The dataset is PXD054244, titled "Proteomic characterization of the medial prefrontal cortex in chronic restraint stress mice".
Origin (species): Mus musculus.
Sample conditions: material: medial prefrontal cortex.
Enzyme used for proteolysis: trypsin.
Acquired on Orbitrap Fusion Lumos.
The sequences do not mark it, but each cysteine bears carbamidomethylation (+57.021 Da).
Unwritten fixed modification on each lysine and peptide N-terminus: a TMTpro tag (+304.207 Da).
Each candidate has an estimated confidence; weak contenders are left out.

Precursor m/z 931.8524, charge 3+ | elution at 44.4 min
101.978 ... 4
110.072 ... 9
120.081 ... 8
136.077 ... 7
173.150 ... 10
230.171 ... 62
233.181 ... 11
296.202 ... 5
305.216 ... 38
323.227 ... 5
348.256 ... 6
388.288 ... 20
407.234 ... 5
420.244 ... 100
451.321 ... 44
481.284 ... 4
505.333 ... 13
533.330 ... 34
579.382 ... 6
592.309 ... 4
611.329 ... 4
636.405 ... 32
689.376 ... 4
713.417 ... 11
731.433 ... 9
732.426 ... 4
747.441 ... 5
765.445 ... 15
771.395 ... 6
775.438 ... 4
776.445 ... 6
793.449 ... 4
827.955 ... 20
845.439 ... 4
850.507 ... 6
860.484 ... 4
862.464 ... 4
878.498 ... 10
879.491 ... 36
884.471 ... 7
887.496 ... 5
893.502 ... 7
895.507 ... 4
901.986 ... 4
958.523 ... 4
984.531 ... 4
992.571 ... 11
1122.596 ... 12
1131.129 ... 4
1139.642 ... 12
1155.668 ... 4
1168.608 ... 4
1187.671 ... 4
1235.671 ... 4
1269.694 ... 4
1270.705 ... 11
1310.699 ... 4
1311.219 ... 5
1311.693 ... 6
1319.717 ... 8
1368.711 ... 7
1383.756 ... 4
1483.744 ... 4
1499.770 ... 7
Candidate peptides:
- DLPTFKDNDFLNEGQK: 0.99
PTMs: only the fixed ones | Elemental formula: C107[13C]21H200N24[15N]6O38 | Error: +6.7 ppm | Share of listed intensity explained: 60% | Backbone bonds with an ion: 13 of 15 | Protein match: Phosphatidylinositol 5-phosphate 4-kinase type-2 beta (Pip4k2b, Q80XI4) | Measured neutral mass: 2792.535 Da | Order not fixed by the main ion series: P3-T4, N8-D9
Assigned peaks:
101.978 ... 4 = ?
110.072 ... 9 = ?
120.081 ... 8 = imm. F
136.077 ... 7 = ?
173.150 ... 10 = ?
230.171 ... 62 = ?
233.181 ... 11 = ?
296.202 ... 5 = ?
305.216 ... 38 = cleaved tag
323.227 ... 5 = ?
348.256 ... 6 = ?
388.288 ... 20 = ?
407.234 ... 5 = ?
420.244 ... 100 = b1
451.321 ... 44 = y1
481.284 ... 4 = ?
505.333 ... 13 = a2
533.330 ... 34 = b2
579.382 ... 6 = y2
592.309 ... 4 = ?
611.329 ... 4 = ?
636.405 ... 32 = y3
689.376 ... 4 = ?
713.417 ... 11 = b7++
731.433 ... 9 = b4
732.426 ... 4 = ?
747.441 ... 5 = y4-H2O
765.445 ... 15 = y4
771.395 ... 6 = ?
775.438 ... 4 = ?
776.445 ... 6 = ?
793.449 ... 4 = ?
827.955 ... 20 = b9++
845.439 ... 4 = ?
850.507 ... 6 = a5
860.484 ... 4 = b5-H2O
862.464 ... 4 = y5-NH3
878.498 ... 10 = b5
879.491 ... 36 = y5
884.471 ... 7 = ?
887.496 ... 5 = ?
893.502 ... 7 = ?
895.507 ... 4 = ?
901.986 ... 4 = ?
958.523 ... 4 = y11++
984.531 ... 4 = ?
992.571 ... 11 = y6
1122.596 ... 12 = ?
1131.129 ... 4 = y14++
1139.642 ... 12 = y7
1155.668 ... 4 = ?
1168.608 ... 4 = ?
1187.671 ... 4 = y15++
1235.671 ... 4 = ?
1269.694 ... 4 = ?
1270.705 ... 11 = ?
1310.699 ... 4 = ?
1311.219 ... 5 = ?
1311.693 ... 6 = ?
1319.717 ... 8 = ?
1368.711 ... 7 = y9
1383.756 ... 4 = ?
1483.744 ... 4 = y10
1499.770 ... 7 = ?